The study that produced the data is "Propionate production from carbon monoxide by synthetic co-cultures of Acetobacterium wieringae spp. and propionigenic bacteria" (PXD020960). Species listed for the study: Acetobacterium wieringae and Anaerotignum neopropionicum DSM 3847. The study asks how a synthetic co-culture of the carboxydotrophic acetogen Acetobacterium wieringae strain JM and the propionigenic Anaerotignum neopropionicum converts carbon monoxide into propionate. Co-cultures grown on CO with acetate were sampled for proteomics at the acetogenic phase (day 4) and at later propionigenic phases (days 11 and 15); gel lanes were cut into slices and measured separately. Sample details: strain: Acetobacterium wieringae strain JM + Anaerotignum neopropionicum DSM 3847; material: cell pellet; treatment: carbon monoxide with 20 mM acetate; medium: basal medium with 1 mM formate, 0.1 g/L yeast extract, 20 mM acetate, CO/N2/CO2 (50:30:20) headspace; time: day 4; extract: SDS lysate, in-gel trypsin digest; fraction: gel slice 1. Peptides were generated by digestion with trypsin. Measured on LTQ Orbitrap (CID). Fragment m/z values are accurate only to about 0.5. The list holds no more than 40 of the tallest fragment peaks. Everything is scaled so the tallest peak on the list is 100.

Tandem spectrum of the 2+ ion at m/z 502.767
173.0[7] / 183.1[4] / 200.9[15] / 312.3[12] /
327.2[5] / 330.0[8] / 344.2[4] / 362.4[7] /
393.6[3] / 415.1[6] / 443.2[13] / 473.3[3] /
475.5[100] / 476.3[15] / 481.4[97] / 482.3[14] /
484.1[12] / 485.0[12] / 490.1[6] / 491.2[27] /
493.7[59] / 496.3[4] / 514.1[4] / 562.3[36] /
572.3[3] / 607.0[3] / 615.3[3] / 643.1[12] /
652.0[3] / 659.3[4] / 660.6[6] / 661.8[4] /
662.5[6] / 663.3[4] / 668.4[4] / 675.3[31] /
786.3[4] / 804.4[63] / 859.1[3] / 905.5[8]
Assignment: VTELAETNK (99%)
Chemical formula: C42H73N11O17; Calculated monoisotopic mass: 1003.5186 Da; Bond coverage: 6 of 8; Observed mass: 1003.519 Da; Residues the ladder does not order: T7-K9
Peak labels:
173.0[7] a(2) / 183.1[4] b(2)-H2O / 200.9[15] b(2) / 312.3[12] b(3)-H2O /
327.2[5] unknown / 330.0[8] b(3) / 344.2[4] y(3)-H2O / 362.4[7] y(3) /
393.6[3] unknown / 415.1[6] unknown / 443.2[13] b(4) / 473.3[3] y(4)-H2O /
475.5[100] unknown / 476.3[15] unknown / 481.4[97] unknown / 482.3[14] unknown /
484.1[12] unknown / 485.0[12] unknown / 490.1[6] unknown / 491.2[27] y(4) /
493.7[59] p-H2O++ / 496.3[4] b(5)-H2O / 514.1[4] b(5) / 562.3[36] y(5) /
572.3[3] unknown / 607.0[3] unknown / 615.3[3] a(6) / 643.1[12] b(6) /
652.0[3] unknown / 659.3[4] unknown / 660.6[6] unknown / 661.8[4] unknown /
662.5[6] unknown / 663.3[4] unknown / 668.4[4] unknown / 675.3[31] y(6) /
786.3[4] y(7)-H2O / 804.4[63] y(7) / 859.1[3] unknown / 905.5[8] y(8)